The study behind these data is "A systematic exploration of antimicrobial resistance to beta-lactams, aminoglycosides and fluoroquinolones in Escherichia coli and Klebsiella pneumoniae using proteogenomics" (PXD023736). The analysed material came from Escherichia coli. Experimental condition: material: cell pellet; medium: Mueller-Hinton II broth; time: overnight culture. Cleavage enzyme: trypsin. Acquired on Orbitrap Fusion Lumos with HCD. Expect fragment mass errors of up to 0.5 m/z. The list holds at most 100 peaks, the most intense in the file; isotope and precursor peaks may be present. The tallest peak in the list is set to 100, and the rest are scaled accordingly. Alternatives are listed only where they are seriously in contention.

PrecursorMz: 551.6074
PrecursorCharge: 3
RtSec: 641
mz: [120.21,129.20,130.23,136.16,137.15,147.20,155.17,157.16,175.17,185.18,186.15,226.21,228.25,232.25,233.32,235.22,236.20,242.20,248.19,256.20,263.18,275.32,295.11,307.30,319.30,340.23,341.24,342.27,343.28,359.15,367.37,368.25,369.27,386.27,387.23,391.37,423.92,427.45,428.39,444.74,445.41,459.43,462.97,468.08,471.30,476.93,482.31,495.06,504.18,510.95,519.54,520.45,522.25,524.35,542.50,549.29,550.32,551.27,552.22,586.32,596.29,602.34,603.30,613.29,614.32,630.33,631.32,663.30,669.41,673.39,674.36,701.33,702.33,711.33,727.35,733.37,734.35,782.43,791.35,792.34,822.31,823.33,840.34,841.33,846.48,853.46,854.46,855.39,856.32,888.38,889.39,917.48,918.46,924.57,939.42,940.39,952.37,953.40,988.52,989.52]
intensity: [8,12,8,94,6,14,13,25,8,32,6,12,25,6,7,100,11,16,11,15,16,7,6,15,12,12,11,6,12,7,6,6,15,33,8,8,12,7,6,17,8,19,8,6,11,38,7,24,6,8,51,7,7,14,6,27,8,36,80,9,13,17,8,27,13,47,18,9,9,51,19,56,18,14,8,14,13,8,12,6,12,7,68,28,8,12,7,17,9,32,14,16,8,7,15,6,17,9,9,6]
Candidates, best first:
- RAGTPFAPGANPM(ox)HGR | confident
Modifications: oxidation on M13 | Formula: C70H109N25O20S | Calculated mass: 1651.8001 Da | Precursor mass error: +0.1 ppm | Explained intensity: 29% | Bonds covered: 9 of 15 | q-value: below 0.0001 | Protein: PFL-like enzyme TdcE (tdcE, P42632) | Residues: 629-644 | Precursor neutral mass: 1651.800 Da
What each peak is: 120.21 immonium F, 129.20 a1, 175.17 y1, 185.18 y3^2, 232.25 y2, 242.20 b5^2, 368.25 b4-H2O, 369.27 y3, 386.27 b4, 387.23 b4+i, 476.93 y9^2, 596.29 y5-NH3, 602.34 a6, 613.29 y5, 614.32 y5+i, 630.33 b6, 631.32 b6+i, 673.39 a7, 701.33 b7, 702.33 b7+i, 711.33 b14^2, 727.35 y6, 855.39 y8 or b9, 952.37 y9, 953.40 y9+i